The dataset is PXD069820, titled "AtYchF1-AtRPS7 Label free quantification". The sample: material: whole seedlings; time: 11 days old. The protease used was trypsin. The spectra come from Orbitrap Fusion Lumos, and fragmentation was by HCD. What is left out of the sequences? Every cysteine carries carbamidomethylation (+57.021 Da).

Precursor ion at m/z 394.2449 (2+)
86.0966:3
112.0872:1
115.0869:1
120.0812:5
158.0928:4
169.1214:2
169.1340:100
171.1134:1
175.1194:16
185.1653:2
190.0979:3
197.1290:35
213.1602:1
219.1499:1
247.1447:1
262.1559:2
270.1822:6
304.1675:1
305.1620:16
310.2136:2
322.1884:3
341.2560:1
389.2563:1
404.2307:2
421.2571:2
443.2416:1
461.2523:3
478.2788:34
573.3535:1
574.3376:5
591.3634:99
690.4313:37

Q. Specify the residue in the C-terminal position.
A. R = arginine.

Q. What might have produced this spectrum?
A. VPAVVFR
ID confidence: 0.90
Close rivals: PVAVVFR 0.10
Two adjacent residues could be the other way round.

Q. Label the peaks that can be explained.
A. y_1 = 175.1194 | y_2 = 322.1884 | y_3 = 421.2571 | y_5 = 591.3634 | b_2 = 197.1290 | y_1-NH3 = 158.0928 | y_2-NH3 = 305.1620 | y_3-NH3 = 404.2307 | y_5-NH3 = 574.3376 | a_2 = 169.1340 | int. AV = 171.1134 | int. VF-CO = 219.1499 | int. VF = 247.1447 | int. AVV = 270.1822 | imm R-NH3 = 112.0872 | imm F = 120.0812

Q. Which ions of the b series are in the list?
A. b2.